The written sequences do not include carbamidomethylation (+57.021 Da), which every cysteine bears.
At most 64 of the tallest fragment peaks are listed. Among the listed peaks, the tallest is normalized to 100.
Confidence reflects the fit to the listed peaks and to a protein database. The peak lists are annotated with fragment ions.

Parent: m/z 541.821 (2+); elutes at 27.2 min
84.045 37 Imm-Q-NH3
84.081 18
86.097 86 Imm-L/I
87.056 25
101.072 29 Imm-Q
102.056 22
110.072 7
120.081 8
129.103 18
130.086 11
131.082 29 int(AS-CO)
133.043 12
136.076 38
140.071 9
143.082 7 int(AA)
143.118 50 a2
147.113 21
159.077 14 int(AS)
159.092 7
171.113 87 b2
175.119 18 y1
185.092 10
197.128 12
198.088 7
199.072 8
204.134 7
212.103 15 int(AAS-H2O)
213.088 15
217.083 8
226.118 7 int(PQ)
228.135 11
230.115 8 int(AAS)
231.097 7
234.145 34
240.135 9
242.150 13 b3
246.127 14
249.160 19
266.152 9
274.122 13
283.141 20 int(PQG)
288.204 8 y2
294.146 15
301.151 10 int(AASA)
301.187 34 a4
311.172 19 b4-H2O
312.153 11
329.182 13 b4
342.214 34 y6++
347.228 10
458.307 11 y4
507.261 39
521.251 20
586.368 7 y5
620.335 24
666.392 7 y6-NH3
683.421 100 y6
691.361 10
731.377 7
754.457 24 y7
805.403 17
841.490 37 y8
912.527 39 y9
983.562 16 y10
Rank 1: VAASAPQGILR
Reliability: 0.99
Close rivals: none in contention
Modified residues: none
Chemical formula: C47H83N15O14
Bonds covered: 9 of 10
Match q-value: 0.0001

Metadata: Digestion protease: trypsin. Precursor fragmentation: HCD.